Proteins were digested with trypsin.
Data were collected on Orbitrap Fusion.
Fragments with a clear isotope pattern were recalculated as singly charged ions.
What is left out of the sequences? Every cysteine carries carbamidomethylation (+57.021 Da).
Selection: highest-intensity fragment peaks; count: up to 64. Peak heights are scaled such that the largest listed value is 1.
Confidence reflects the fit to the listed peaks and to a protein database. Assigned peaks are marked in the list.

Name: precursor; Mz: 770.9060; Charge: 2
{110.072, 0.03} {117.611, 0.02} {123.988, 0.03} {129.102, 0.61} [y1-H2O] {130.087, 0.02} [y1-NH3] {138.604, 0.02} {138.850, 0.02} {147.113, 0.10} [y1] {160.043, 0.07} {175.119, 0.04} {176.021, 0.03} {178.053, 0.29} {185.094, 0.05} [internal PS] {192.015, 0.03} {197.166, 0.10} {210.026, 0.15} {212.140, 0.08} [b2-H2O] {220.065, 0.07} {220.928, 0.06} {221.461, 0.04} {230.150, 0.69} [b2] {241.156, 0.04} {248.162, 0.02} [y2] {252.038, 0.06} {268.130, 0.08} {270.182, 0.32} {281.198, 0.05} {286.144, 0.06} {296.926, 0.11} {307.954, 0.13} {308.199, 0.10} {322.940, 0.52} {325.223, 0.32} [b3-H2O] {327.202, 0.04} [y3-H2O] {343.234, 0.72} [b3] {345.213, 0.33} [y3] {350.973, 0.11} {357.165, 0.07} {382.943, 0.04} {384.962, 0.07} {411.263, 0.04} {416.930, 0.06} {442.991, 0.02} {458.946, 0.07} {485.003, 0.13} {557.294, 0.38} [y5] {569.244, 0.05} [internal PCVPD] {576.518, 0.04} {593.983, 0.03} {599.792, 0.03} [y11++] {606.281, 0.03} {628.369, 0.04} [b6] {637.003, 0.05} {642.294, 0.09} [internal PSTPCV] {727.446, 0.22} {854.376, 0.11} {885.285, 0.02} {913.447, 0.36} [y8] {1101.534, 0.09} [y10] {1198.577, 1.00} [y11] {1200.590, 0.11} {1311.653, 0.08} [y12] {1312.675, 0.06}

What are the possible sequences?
{"TKLPSTPCVPDPTK": 0.99}

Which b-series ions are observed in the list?
b2, b3 and b6.